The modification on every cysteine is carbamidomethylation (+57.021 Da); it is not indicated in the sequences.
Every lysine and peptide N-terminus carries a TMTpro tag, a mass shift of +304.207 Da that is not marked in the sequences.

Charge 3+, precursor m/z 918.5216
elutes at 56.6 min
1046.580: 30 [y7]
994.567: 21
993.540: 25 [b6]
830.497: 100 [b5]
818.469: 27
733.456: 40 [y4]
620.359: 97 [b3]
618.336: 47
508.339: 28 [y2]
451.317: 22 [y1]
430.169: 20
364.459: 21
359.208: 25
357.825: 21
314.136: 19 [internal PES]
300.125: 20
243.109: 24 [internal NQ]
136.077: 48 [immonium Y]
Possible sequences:
- SLDPLYNQVLLFPESPQGK, fairly confident, 90%
Elemental formula: C115[13C]14H203N25[15N]4O36 | Backbone bonds with an ion: 7 of 18 | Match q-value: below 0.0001

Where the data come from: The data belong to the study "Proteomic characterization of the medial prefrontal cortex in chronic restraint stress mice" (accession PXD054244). This one is from Mus musculus. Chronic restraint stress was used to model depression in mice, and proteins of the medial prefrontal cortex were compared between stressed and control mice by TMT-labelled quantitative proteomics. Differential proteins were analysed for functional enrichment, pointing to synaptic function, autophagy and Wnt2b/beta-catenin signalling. Conditions of this sample: material: medial prefrontal cortex. Proteins were cut into peptides with trypsin. Tandem mass spectra were obtained on Orbitrap Fusion Lumos.